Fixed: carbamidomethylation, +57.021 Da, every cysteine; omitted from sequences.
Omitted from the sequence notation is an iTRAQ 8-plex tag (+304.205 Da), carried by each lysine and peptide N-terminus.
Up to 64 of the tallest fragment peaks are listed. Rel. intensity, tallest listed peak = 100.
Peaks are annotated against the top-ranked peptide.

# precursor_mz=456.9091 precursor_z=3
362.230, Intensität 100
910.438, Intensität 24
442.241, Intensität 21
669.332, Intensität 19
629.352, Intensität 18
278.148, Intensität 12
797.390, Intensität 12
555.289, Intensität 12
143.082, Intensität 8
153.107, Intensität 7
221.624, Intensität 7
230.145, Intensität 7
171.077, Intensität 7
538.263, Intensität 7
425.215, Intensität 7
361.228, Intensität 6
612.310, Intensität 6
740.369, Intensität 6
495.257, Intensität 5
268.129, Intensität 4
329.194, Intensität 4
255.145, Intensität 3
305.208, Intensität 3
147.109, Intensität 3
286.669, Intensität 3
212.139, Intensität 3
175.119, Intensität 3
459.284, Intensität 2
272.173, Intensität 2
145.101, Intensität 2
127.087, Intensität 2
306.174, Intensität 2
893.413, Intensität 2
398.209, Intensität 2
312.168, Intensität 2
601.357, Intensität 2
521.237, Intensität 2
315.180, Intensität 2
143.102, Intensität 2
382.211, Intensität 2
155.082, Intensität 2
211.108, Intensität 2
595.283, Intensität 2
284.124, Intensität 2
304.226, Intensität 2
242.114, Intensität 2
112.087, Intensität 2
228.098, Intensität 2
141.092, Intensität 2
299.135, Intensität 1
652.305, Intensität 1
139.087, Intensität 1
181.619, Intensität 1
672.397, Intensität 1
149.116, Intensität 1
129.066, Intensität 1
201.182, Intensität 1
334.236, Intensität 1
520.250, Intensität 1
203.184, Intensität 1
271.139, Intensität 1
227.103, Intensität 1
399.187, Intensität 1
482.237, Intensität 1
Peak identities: y1 +R at 175.119; y2 +P at 272.173; y3 +G at 329.194; y4 +P[Oxidation] at 442.241; y4²⁺ at 221.624; y5 +P[Oxidation] at 555.289; y5²⁺ at 278.148; y6 +G at 612.310; y7 +G at 669.332; y8 +A at 740.369; y9 +G at 797.390; y10 +P[Oxidation] at 910.438; b2 +GP at 459.284; b4 +P[Oxidation]G at 629.352; y2-NH3 at 255.145; y3-NH3 at 312.168; y4-NH3 at 425.215; y5-NH3 at 538.263; y6-NH3 at 595.283; y7-NH3 at 652.305; y10-NH3 at 893.413; a1 at 334.236; a4 at 601.357; int. GP-CO at 127.087; int. GA at 129.066; int. P[Oxidation]G-CO at 143.082; int. GP at 155.082; int. P[Oxidation]G at 171.077; int. PP[Oxidation] at 211.108; int. P[Oxidation]P[Oxidation] at 227.103; int. GGP[Oxidation] at 228.098; int. P[Oxidation]GA at 242.114; int. PP[Oxidation]G at 268.129; int. GP[Oxidation]P[Oxidation] at 284.124; int. P[Oxidation]GAG at 299.135; imm. R-NH3 at 112.087
Putative IDs: {"GPP[Oxidation]GAGGP[Oxidation]P[Oxidation]GPR": "90%"}
Calculated monoisotopic mass: 1367.7100 Da
Error: -3.3 ppm

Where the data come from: The analysed material came from Capra hircus. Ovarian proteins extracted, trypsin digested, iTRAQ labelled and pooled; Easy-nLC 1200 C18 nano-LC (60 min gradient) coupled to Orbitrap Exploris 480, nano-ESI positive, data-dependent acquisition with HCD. The protease here was trypsin.